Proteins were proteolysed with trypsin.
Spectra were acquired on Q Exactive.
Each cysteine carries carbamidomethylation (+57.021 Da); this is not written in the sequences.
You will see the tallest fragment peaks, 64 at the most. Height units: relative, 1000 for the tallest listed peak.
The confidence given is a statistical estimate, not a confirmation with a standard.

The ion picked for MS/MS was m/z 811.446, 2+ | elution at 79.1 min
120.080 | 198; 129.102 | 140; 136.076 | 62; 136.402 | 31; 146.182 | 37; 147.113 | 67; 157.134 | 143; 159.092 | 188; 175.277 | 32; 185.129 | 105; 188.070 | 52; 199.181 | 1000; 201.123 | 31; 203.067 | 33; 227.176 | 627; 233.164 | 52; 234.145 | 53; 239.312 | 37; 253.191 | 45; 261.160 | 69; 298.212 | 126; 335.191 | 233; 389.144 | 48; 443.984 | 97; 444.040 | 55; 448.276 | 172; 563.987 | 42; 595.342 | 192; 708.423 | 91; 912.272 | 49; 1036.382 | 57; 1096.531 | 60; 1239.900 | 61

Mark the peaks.
147.11 is y1+ +K, 234.15 is y2+ +S, 335.19 is y3+ +T, 448.28 is y4+ +L, 595.34 is y5+ +F, 708.42 is y6+ +L, 227.18 is b2+ +II, 298.21 is b3+ +A, 129.10 is y1-H2O+, 199.18 is a2+, 157.13 is int IA-CO, 185.13 is int IA, 203.07 is int DS, 233.16 is int LF-CO, 261.16 is int LF, 389.14 is int DSW, 120.08 is Imm-F, 159.09 is Imm-W

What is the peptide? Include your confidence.
* IIALDDSWLFLTSK: 0.99

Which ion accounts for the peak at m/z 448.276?
What appears at m/z 448.276 is y4+, namely the last 4 residues (LTSK), charge 1+.